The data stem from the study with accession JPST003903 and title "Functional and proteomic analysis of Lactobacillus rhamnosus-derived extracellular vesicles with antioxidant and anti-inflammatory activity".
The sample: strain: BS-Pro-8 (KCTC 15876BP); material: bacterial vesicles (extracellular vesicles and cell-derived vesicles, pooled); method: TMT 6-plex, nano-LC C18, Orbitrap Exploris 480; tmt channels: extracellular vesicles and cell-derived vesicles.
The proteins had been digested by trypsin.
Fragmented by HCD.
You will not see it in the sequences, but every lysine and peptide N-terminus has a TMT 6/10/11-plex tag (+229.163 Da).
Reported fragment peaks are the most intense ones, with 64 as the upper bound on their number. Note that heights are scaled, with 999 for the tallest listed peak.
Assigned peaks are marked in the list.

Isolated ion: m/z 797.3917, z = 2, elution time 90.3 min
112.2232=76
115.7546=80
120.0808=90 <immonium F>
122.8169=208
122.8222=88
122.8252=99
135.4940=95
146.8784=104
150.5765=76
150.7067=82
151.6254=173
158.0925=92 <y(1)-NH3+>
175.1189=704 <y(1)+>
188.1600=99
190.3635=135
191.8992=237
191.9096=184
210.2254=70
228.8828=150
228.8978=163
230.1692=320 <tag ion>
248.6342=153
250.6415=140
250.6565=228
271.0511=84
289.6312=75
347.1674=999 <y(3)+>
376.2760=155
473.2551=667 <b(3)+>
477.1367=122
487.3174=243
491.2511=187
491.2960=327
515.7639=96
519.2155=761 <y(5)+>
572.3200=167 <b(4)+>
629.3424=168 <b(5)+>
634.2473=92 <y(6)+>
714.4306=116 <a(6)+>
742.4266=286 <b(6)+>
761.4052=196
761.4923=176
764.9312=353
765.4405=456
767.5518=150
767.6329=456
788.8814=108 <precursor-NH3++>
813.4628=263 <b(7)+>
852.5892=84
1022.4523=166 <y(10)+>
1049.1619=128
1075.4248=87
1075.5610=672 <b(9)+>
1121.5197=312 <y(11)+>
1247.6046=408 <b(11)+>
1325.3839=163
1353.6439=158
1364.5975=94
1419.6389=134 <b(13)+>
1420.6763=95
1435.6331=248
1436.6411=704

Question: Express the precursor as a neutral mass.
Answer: The m/z less the proton mass (1.00728), all multiplied by 2, is 1592.769 Da.

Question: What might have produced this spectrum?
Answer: GADVGLAFDGDGDR [99%]

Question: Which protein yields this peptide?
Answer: Phosphoglucosamine mutase (glmM, A0AAX0K2R7), residues 236 to 249.

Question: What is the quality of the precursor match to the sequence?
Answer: That is an error of +3.4 ppm, since the calculated m/z is 797.3890.

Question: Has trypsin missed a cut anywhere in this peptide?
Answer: No missed sites.